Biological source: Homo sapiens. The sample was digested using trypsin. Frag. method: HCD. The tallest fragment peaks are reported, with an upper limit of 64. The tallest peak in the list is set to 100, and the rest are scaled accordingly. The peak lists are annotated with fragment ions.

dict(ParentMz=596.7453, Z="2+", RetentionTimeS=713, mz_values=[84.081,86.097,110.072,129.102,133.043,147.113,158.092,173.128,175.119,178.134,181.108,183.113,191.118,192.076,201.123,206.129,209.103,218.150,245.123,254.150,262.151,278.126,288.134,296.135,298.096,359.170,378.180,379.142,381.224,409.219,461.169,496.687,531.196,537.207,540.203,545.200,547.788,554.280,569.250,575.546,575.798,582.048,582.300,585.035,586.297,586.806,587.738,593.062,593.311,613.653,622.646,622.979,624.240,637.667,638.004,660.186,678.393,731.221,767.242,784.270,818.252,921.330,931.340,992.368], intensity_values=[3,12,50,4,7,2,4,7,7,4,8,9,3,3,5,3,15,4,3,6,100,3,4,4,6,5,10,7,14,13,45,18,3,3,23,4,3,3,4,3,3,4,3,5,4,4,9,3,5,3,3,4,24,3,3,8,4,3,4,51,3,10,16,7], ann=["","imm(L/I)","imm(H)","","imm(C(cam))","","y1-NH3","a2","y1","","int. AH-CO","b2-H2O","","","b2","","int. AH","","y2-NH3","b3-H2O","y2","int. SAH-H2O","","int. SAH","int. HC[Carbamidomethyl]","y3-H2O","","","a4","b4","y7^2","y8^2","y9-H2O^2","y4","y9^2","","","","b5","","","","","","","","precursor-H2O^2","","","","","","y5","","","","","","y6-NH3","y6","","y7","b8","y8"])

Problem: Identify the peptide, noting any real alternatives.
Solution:
#1 LSAHC[Carbamidomethyl]SC[Carbamidomethyl]DSR (confidence 0.99)